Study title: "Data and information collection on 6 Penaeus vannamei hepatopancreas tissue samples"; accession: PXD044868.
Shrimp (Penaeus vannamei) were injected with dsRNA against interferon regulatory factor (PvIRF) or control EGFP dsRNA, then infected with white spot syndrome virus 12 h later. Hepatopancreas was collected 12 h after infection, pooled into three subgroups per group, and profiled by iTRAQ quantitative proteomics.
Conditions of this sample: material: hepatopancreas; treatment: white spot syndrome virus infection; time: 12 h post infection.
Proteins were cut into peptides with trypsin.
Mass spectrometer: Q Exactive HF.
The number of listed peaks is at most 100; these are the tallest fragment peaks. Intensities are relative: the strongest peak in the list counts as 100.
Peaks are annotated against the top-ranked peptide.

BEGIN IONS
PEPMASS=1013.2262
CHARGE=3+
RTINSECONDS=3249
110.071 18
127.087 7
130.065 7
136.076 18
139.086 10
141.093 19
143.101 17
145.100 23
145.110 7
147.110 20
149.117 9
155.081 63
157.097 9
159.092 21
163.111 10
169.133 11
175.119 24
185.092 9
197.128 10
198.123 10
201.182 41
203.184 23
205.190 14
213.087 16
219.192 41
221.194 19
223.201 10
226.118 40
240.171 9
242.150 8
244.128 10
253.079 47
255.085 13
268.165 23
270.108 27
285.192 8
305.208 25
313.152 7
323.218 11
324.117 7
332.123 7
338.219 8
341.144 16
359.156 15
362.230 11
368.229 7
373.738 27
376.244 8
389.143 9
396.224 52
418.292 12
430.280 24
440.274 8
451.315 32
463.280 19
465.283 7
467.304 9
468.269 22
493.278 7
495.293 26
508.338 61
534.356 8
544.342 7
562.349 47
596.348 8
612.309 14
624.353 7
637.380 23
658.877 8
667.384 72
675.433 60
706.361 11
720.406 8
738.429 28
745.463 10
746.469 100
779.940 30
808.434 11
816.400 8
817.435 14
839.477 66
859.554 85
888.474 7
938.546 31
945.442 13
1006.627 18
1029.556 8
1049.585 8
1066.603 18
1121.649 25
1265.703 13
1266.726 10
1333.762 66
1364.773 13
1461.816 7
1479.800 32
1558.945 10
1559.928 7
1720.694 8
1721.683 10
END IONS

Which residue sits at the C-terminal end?
Lysine, written K.

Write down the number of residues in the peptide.
It has 25 residues.

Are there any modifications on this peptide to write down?
The answer is yes: an iTRAQ 8-plex tag on the N-terminus and an iTRAQ 8-plex tag on K25.

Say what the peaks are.
127.087 int(PG-CO), 155.081 int(PG), 157.097 int(GV), 185.092 int(DP-CO), 213.087 int(DP), 226.118 int(PGA), 242.150 int(LQ), 244.128 int(SGV), 268.165 int(PGL), 270.108 int(DPG), 341.144 int(DPGA), 359.156 int(DSGV), 362.230 b1, 396.224 int(PGLQ), 451.315 y1, 463.280 b2, 493.278 int(PGAPGL), 495.293 int(PGLQV), 508.338 y2, 534.356 a3, 544.342 b3-H2O, 562.349 b3, 637.380 y3, 658.877 y10-NH3²⁺, 667.384 y10²⁺, 675.433 b4, 738.429 y4, 746.469 b5, 779.940 y13²⁺, 839.477 y5, 859.554 b6, 938.546 y6, 1006.627 b7, 1049.585 y7-NH3, 1066.603 y7, 1121.649 b8, 1265.703 b10, 1333.762 y10, 1364.773 b11, 1461.816 y12, 1479.800 b12

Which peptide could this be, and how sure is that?
1) [iTRAQ8plex]-GTVIAIFDSGVDPGAPGLQVTTEGK[iTRAQ8plex] (99%)